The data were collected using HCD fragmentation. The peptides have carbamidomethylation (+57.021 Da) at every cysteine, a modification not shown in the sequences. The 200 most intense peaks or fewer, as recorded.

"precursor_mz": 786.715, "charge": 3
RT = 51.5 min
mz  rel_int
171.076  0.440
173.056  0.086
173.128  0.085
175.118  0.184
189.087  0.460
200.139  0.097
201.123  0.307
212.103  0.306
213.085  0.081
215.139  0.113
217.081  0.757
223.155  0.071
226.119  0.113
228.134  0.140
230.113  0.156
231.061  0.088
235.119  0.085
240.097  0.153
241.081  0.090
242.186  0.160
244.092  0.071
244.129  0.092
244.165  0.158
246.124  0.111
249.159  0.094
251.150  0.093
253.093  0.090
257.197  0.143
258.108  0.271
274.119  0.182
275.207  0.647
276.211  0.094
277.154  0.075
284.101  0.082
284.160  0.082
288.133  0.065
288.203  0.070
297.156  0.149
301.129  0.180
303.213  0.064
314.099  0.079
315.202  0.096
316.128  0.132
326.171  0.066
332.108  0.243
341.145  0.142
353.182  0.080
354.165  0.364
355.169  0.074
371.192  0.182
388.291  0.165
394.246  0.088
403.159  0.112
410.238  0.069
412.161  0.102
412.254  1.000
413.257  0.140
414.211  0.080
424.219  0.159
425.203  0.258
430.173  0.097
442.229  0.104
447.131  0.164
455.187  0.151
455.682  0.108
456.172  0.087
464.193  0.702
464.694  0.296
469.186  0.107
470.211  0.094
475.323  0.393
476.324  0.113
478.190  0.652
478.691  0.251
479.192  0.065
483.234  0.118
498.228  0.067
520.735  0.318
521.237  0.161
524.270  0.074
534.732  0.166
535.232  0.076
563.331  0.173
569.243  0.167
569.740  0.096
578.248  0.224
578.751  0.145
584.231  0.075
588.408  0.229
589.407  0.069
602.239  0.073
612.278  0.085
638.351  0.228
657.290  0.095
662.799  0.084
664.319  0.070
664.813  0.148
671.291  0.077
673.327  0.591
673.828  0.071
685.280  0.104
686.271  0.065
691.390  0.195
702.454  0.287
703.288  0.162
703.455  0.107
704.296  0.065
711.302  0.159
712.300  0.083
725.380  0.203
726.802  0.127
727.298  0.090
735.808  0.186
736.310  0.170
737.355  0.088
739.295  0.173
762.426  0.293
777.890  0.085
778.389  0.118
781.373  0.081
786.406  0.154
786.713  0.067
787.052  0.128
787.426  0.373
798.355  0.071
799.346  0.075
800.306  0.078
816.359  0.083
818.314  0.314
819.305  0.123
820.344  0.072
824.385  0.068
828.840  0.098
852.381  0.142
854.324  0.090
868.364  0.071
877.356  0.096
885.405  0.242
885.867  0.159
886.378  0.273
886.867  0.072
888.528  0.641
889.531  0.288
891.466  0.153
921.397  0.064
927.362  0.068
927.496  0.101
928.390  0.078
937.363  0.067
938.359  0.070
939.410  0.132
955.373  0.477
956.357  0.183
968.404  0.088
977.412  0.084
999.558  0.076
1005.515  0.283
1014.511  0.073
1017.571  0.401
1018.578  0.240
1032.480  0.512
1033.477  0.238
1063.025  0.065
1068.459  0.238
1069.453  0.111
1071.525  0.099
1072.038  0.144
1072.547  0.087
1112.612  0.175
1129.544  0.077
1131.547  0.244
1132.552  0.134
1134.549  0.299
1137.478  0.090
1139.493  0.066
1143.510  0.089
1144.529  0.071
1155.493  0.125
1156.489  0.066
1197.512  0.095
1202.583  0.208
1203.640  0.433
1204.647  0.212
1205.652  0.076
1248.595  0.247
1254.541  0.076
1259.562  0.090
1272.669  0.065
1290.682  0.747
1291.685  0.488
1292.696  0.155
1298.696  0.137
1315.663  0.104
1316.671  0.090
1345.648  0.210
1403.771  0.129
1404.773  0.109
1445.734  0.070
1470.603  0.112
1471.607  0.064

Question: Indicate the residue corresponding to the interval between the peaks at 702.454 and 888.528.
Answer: The match is tryptophan (W): gap 186.074, residue mass 186.079.

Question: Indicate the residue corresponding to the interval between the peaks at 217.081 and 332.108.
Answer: The gap comes to 115.027. The residue that fits is aspartate (D), residue mass 115.027.

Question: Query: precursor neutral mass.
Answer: M = (m/z − 1.00728) × 3 = 2357.123 Da.

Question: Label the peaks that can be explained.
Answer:
275.207 → y2 +KK
388.291 → y3 +I
475.323 → y4 +S
588.408 → y5 +L
702.454 → y6 +N
888.528 → y7 +W
1017.571 → y8 +E
1203.640 → y9 +W
1290.682 → y10 +S
1403.771 → y11 +L
1071.525 → y17++
217.081 → b2 +TD
332.108 → b3 +D
447.131 → b4 +D
703.288 → b6 +KQ
818.314 → b7 +D
955.373 → b8 +H
478.190 → b8++
1068.459 → b9 +L
534.732 → b9++
1155.493 → b10 +S
578.248 → b10++
671.291 → b11++ +W
1470.603 → b12 +E
735.808 → b12++
828.840 → b13++ +W
885.867 → b14++ +N
257.197 → y2-H2O
999.558 → y8-H2O
1272.669 → y10-H2O
1063.025 → y17-NH3++
314.099 → b3-H2O
685.280 → b6-H2O
800.306 → b7-H2O
937.363 → b8-H2O
469.186 → b8-H2O++
1137.478 → b10-H2O
569.243 → b10-H2O++
726.802 → b12-H2O++
877.356 → b14-NH3++
977.412 → b16-NH3++
189.087 → a2
786.713 → parent+++
173.128 → internal LS-CO
200.139 → internal NL-CO
201.123 → internal LS
223.155 → internal HL-CO
228.134 → internal NL
231.061 → internal DD
242.186 → internal IK
244.092 → internal QD
244.129 → internal DK
246.124 → internal SW-CO
251.150 → internal HL
253.093 → internal DH
274.119 → internal SW
288.133 → internal WE-CO
301.129 → internal WN
316.128 → internal WE
403.159 → internal SWE
412.161 → internal EWN-H2O
414.211 → internal WNL
430.173 → internal EWN
276.211 → y2 M+1
476.324 → y4 M+1
478.691 → b8++ M+1
479.192 → b8++ M+2
535.232 → b9++ M+1
569.740 → b10-H2O++ M+1
578.751 → b10++ M+1
589.407 → y5 M+1
703.455 → y6 M+1
704.296 → b6 M+1
727.298 → b12-H2O++ M+1
736.310 → b12++ M+1
787.052 → parent+++ M+1
889.531 → y7 M+1
938.359 → b8-H2O M+1
1018.578 → y8 M+1
1069.453 → b9 M+1
1156.489 → b10 M+1
1204.647 → y9 M+1
1205.652 → y9 M+2
1291.685 → y10 M+1
1292.696 → y10 M+2
1404.773 → y11 M+1
1471.607 → b12 M+1

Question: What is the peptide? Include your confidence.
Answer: TDDDKQDHLSWEWNLSIKK (very high, 99%)

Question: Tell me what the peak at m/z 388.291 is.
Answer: The ion y3 gives the peak at m/z 388.291; it corresponds to the last 3 residues (IKK), charge 1+.